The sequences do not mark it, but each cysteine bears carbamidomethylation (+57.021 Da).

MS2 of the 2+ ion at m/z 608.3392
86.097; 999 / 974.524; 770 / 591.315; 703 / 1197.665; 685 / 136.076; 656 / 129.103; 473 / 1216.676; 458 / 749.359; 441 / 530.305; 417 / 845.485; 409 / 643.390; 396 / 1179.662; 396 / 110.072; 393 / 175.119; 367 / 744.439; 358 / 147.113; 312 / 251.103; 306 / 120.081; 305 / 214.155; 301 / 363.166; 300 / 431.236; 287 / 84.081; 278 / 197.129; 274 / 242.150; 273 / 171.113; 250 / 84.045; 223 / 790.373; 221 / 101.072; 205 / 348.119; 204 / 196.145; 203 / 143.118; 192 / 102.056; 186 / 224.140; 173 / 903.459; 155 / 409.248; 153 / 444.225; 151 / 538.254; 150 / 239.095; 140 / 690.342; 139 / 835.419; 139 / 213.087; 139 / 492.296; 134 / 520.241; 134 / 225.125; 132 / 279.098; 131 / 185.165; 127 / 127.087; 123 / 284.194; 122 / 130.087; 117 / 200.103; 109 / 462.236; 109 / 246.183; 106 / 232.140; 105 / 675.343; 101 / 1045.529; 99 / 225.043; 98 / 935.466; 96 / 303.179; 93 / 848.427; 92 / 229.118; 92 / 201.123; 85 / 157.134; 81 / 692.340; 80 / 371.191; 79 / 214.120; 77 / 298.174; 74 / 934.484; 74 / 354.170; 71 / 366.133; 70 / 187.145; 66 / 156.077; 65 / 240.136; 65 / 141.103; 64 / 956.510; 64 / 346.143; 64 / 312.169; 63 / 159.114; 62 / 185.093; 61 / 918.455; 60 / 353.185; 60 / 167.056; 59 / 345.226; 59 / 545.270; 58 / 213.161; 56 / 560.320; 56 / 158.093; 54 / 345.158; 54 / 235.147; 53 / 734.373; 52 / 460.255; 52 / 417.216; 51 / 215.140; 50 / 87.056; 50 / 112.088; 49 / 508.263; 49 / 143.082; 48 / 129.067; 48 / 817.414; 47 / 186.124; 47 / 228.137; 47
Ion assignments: {"immonium E-H2O": 84.05, "immonium L/I": 86.10, "a1": 101.07, "immonium E": 102.06, "immonium R-NH3": 112.09, "y1-NH3": 158.09, "y1": 175.12, "a2": 214.16, "b2-H2O": 224.14, "b2-NH3": 225.13, "y2": 232.14, "b2": 242.15, "y3": 303.18, "b3-H2O": 353.19, "b3-NH3": 354.17, "b3": 371.19, "y4": 431.24, "y5": 530.31, "y6": 643.39, "y7": 744.44, "y8": 845.49, "y9-H2O": 956.51, "y9": 974.52}
Candidate peptides:
1. QLETTLVQAGR - 99%
Chemical formula: C51H90N16O18
Monoisotopic mass: 1214.6619 Da
Error: +1.6 ppm
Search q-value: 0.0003
Measured neutral mass: 1214.664 Da
Stretches of unproven order: Q1-L2

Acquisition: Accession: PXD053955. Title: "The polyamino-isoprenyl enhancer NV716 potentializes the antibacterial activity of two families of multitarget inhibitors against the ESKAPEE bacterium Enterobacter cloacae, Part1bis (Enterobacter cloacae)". Taxon: Enterobacter cloacae. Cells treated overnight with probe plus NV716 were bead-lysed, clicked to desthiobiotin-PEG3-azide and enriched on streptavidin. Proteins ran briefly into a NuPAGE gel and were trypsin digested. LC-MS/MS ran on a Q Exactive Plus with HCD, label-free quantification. The proteins underwent trypsin digestion. For these measurements the instrument was Q Exactive Plus. Multiply charged fragments may be listed at their singly charged m/z, since the data were charge-deconvoluted.